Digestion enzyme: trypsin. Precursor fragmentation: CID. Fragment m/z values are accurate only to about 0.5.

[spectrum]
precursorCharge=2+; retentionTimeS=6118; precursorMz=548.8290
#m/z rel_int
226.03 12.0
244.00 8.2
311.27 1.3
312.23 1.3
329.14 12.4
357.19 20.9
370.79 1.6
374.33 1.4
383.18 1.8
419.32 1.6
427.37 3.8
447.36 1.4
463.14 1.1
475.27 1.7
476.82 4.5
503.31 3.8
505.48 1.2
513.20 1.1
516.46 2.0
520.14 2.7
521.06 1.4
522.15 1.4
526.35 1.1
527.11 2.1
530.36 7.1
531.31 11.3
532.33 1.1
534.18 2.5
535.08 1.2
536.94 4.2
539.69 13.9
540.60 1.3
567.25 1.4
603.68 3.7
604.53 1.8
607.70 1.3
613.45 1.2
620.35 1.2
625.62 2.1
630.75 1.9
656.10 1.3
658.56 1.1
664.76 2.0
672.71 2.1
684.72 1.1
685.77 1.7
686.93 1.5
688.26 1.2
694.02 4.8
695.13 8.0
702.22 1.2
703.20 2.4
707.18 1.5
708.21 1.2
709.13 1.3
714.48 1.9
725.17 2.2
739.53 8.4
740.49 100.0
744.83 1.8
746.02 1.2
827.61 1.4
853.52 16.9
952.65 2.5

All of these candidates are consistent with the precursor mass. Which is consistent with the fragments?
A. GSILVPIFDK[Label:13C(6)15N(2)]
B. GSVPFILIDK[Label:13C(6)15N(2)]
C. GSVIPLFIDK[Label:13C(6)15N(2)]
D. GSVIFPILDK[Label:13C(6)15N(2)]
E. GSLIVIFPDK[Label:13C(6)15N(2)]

C
Matched fragment ions of the b and y series: 7 for A, 9 for B, 14 for C, 12 for D and 5 for E.

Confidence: 99%
Fragment ions: 530.36 is y4, 740.49 is y6, 853.52 is y7, 427.37 is y7²⁺, 952.65 is y8, 476.82 is y8²⁺, 244.00 is b3, 357.19 is b4, 226.03 is b3-H2O, 329.14 is a4, 539.69 is precursor-H2O²⁺